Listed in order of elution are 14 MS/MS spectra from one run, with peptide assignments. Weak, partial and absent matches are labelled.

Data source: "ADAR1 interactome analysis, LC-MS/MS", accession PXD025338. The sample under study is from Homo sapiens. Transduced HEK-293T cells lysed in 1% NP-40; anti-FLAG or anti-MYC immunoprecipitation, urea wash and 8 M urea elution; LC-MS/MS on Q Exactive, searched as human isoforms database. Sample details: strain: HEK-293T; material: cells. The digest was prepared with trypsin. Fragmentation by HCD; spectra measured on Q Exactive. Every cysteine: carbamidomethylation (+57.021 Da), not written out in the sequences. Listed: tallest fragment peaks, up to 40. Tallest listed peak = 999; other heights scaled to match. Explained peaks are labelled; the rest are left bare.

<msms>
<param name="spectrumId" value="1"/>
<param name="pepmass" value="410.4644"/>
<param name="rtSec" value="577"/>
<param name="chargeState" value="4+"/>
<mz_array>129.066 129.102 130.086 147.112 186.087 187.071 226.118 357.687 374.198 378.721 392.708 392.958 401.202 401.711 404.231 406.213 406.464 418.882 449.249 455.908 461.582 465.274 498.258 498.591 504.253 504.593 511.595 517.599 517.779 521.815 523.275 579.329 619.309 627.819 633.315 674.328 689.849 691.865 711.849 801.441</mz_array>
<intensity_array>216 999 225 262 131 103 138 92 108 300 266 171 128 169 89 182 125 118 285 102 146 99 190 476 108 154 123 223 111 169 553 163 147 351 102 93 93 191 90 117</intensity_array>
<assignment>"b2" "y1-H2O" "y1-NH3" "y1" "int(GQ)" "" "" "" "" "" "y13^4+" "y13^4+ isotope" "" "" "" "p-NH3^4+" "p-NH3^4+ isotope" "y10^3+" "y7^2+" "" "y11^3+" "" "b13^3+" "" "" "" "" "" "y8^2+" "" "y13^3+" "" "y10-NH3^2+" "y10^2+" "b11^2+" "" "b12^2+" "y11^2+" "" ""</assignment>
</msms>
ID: AGQKGYHHRTEINK (0.75) or AGQKGYHHRTELNK (0.15)
Leucine and isoleucine cannot be told apart here.
Precursor neutral mass: 1637.828 Da

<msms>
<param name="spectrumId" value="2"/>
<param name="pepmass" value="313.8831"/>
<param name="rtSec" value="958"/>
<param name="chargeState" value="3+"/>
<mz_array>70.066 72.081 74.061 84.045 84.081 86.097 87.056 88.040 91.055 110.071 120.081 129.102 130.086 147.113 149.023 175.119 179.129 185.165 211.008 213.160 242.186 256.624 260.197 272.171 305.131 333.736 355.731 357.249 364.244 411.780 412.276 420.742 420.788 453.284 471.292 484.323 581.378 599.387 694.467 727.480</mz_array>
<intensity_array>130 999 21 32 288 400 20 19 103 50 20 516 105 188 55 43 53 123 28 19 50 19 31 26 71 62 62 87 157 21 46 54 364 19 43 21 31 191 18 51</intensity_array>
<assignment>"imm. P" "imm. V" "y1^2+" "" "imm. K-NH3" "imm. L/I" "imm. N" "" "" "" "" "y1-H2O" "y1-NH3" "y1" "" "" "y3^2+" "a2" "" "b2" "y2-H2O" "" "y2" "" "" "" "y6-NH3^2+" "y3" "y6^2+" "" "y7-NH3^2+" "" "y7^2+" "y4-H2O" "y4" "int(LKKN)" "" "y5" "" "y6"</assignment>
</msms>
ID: VLKKNPLK (0.99)
Precursor mass error: -0.2 ppm
Protein match: Large ribosomal subunit protein uL4 (RPL4, P36578)
Precursor neutral mass: 938.627 Da
Order not shown by the fragments: none

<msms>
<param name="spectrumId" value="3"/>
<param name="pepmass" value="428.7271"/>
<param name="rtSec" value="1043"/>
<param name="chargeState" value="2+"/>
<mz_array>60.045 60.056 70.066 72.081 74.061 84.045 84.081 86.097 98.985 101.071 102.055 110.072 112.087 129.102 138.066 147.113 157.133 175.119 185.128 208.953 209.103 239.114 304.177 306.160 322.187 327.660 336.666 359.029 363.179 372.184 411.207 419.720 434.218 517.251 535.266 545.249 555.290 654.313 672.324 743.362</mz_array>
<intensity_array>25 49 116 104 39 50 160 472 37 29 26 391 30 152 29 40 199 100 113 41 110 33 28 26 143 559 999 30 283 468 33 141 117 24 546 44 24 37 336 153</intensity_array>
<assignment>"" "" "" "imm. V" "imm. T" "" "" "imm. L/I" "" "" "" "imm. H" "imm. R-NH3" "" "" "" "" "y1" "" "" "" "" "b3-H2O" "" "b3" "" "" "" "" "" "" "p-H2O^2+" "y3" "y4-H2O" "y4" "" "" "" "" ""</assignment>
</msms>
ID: HIATVCR (0.45) or IHATVCR (0.20)
The order of two neighbouring residues is in doubt.
Precursor neutral mass: 855.440 Da

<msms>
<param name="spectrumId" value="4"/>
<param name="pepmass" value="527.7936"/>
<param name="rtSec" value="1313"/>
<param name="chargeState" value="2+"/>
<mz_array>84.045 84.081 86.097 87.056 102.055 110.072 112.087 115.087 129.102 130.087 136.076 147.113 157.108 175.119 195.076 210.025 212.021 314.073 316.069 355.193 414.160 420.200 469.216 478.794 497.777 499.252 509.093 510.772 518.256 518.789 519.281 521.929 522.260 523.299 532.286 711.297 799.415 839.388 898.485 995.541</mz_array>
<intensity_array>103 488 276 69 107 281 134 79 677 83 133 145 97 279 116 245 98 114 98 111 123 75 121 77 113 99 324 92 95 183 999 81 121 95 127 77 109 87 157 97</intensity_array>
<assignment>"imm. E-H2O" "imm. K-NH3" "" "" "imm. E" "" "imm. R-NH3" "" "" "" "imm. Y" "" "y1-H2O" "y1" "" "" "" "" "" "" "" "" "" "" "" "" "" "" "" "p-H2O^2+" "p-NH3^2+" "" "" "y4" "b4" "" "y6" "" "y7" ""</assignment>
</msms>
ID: RVFEKYGR (0.98)
Precursor mass error: +0.6 ppm
Precursor neutral mass: 1053.573 Da
Order not shown by the fragments: F3-E4, K5-G7

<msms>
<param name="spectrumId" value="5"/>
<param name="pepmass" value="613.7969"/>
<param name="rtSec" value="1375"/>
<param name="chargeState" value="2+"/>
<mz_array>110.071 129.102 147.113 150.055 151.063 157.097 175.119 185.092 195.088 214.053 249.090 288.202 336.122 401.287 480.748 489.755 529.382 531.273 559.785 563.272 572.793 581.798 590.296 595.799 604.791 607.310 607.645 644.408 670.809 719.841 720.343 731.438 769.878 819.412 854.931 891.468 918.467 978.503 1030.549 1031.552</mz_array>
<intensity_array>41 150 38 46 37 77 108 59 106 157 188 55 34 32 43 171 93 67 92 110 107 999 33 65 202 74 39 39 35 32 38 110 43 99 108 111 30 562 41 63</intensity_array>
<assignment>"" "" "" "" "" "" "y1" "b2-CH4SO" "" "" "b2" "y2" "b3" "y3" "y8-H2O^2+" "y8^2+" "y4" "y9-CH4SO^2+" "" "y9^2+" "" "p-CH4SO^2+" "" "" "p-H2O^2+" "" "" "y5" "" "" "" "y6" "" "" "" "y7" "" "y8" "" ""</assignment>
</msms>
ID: TM[Oxidation]SCSDKILR (0.99)
Precursor mass error: -0.2 ppm
Protein match: Double-stranded RNA-specific adenosine deaminase (ADAR, P55265)
Precursor neutral mass: 1225.579 Da
Order not shown by the fragments: none

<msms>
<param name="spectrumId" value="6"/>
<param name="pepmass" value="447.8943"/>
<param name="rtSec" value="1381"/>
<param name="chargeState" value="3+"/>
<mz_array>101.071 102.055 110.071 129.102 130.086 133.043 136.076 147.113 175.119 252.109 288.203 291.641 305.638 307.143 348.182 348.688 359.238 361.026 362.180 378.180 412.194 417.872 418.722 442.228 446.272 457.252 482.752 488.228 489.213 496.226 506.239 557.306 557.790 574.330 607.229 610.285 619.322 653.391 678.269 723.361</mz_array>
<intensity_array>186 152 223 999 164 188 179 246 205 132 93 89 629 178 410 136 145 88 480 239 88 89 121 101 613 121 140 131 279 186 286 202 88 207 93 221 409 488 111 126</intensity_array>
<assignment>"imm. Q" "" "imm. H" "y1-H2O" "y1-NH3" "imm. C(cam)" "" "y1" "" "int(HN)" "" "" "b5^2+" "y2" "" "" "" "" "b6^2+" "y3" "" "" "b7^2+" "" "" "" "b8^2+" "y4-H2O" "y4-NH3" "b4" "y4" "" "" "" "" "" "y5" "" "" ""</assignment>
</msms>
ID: SDRHNLLQACK (0.99)
Precursor mass error: -0.6 ppm
Protein match: Structural maintenance of chromosomes protein 1A (SMC1A, Q14683)
Precursor neutral mass: 1340.661 Da
Order not shown by the fragments: S1-H4

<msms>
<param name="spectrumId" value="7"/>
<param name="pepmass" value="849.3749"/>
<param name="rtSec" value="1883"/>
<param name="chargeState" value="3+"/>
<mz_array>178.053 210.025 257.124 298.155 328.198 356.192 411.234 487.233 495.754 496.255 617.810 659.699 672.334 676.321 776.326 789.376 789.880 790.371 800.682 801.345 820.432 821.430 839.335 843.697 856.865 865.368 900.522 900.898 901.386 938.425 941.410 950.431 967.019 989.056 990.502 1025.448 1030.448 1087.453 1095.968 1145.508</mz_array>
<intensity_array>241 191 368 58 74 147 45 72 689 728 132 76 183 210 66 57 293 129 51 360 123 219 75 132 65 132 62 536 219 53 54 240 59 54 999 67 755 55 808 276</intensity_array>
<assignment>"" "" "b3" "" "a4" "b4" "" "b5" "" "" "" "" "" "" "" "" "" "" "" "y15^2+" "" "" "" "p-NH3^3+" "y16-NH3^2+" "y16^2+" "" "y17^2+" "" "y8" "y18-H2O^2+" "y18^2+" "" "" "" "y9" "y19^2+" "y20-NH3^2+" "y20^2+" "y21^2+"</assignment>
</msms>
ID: AGQVMCVAQGSGHTHSVGTVCCSR (0.90)
Precursor mass error: -0.5 ppm
Protein match: Transducin beta-like protein 3 (TBL3, Q12788)
Precursor neutral mass: 2545.103 Da
Order not shown by the fragments: A1-Q3, G10-H15, V17-R24

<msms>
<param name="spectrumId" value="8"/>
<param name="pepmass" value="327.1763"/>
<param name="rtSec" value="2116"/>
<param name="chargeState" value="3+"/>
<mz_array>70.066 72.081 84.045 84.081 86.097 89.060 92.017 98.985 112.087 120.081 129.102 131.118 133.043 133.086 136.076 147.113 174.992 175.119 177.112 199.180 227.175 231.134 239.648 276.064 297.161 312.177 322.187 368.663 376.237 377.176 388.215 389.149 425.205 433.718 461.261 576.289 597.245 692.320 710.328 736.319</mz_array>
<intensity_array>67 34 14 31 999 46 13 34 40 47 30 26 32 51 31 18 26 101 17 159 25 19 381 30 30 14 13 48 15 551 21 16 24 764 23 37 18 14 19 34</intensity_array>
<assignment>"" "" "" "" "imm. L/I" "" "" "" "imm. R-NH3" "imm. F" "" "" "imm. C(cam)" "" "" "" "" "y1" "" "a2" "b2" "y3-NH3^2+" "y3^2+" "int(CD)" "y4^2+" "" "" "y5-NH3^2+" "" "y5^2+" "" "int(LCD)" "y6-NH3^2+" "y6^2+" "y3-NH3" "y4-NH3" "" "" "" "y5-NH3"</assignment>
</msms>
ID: LLCDFRR (0.99)
Precursor mass error: +0.2 ppm
Protein match: Exosome complex component MTR3 (EXOSC6, Q5RKV6)
Precursor neutral mass: 978.507 Da
Order not shown by the fragments: F5-R6

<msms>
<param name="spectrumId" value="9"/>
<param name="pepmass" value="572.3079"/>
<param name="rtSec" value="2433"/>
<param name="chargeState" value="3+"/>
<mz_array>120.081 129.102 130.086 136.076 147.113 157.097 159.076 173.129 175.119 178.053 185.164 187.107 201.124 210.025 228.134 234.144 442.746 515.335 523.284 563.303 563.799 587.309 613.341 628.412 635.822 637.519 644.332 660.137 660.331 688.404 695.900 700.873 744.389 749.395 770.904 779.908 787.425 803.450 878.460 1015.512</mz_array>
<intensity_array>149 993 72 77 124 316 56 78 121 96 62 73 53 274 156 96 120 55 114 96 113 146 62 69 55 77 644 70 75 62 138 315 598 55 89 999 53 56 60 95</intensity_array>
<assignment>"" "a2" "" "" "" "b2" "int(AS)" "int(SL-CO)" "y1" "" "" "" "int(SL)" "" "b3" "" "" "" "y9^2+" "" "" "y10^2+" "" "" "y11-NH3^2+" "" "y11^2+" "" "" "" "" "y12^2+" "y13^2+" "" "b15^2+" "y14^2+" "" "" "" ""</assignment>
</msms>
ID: GVASLNQSALSRPMQR (0.90)
Precursor mass error: +4.3 ppm
Protein match: Roquin-2 (RC3H2, Q9HBD1)
Precursor neutral mass: 1713.902 Da
Order not shown by the fragments: G1-V2, S8-Q15

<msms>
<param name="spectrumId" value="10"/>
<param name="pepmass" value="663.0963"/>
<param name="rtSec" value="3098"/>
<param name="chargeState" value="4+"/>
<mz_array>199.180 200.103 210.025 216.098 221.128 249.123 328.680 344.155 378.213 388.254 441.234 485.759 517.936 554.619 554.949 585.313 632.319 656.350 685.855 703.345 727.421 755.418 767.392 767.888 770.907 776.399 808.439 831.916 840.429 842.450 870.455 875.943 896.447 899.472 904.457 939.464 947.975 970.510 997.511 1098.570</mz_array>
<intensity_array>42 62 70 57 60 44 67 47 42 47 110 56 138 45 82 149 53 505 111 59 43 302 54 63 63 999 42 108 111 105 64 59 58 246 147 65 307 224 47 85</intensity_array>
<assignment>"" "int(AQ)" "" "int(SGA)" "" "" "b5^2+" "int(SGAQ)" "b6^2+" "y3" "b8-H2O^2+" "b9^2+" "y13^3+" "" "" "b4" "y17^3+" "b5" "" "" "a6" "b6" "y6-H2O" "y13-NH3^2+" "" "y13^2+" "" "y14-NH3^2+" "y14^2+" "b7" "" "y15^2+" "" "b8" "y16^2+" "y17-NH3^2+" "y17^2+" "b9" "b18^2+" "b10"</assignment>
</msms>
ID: RLWEAVSGAQPVGREEVEHMIQK (0.90)
Precursor mass error: +2.6 ppm
Protein match: Zinc finger protein 346 (ZNF346, Q9UL40)
Precursor neutral mass: 2648.356 Da
Order not shown by the fragments: R1-E4, P11-E18, H19-M20, I21-K23

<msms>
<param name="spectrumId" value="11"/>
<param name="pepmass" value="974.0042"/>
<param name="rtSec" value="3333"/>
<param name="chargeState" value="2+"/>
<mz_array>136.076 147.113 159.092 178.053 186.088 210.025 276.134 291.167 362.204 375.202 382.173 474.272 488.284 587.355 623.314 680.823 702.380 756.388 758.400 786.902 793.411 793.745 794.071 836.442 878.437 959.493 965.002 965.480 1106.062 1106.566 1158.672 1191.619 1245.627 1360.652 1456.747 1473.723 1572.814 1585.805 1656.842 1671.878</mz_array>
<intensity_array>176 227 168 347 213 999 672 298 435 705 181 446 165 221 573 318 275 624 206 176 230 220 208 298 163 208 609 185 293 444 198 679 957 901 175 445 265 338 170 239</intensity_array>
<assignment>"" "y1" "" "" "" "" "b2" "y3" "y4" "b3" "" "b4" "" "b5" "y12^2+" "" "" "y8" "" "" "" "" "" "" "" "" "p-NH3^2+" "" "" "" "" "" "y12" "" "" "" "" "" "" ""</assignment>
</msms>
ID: FQVVINGREFPPAEAGSK as its M+1 isotope (0.85)
Precursor neutral mass: 1945.994 Da (M+1 peak)
Order not shown by the fragments: F1-Q2, G7-F10, P11-E14, G16-S17

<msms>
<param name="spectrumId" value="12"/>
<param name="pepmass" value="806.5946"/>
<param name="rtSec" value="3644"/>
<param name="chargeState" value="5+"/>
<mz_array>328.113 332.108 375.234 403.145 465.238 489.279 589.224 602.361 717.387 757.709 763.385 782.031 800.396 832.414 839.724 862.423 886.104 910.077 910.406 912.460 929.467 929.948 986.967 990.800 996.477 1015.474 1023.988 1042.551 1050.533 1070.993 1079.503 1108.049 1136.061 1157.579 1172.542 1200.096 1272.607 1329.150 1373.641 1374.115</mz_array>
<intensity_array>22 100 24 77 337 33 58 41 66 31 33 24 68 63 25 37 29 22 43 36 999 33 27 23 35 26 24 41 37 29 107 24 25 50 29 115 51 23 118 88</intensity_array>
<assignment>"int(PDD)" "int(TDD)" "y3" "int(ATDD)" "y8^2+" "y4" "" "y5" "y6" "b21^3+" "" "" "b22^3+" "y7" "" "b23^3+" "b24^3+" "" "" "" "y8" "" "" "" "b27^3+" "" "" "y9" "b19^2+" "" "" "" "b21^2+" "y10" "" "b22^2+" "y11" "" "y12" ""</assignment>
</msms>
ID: LKPPVHYNGPSKAGYVDFENGQWATDDIPDDLNSIR (0.90)
Precursor mass error: +0.6 ppm
Protein match: Double-stranded RNA-specific adenosine deaminase (ADAR, P55265)
Precursor neutral mass: 4027.937 Da
Order not shown by the fragments: L1-E19, N20-G21, S34-R36

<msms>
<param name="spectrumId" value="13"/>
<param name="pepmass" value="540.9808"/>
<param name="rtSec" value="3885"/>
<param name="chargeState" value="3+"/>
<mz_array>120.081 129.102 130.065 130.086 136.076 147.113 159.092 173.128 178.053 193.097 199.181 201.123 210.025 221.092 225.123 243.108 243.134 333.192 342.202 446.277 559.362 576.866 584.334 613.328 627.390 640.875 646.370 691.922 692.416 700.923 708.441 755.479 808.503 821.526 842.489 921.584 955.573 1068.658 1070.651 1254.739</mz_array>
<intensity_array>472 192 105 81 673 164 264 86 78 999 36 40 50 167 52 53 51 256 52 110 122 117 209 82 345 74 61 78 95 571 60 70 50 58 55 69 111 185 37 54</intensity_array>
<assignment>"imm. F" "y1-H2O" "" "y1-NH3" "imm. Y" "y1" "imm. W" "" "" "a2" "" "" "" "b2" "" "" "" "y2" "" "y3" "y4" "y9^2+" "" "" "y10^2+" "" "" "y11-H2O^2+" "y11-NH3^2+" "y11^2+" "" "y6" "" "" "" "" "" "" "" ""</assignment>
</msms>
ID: GYFTLRQPVILWK (0.99)
Precursor mass error: +1.1 ppm
Protein match: General transcription factor 3C polypeptide 4 (GTF3C4, Q9UKN8)
Precursor neutral mass: 1619.921 Da
Order not shown by the fragments: G1-Y2, L5-Q7, P8-V9

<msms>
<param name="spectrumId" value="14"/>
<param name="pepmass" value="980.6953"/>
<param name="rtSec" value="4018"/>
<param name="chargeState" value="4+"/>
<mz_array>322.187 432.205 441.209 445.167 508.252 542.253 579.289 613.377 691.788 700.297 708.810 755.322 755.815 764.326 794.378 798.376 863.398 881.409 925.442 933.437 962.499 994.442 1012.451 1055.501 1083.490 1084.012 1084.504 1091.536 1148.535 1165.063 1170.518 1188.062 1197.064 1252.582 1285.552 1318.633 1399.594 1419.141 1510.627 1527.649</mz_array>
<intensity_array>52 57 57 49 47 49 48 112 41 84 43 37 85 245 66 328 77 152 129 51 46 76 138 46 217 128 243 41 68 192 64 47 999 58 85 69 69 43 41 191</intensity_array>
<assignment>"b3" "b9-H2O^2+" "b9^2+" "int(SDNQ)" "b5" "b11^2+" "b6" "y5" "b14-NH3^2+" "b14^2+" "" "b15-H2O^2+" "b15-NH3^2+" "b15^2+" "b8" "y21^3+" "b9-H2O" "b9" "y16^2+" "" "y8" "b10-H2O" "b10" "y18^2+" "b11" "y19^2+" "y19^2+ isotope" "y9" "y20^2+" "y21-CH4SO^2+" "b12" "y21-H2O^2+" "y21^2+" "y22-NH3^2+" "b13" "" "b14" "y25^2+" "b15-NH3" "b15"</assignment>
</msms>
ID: ALHGEATNSMASDNQPEGM[Oxidation]ISESLDNLESMMPNKVR (0.95)
Precursor mass error: +0.7 ppm
Protein match: Double-stranded RNA-specific adenosine deaminase (ADAR, P55265)
Precursor neutral mass: 3918.752 Da
Order not shown by the fragments: A1-H3, G4-E5, T7-N8, M19-I20, S21-L27, S29-M31, P32-R36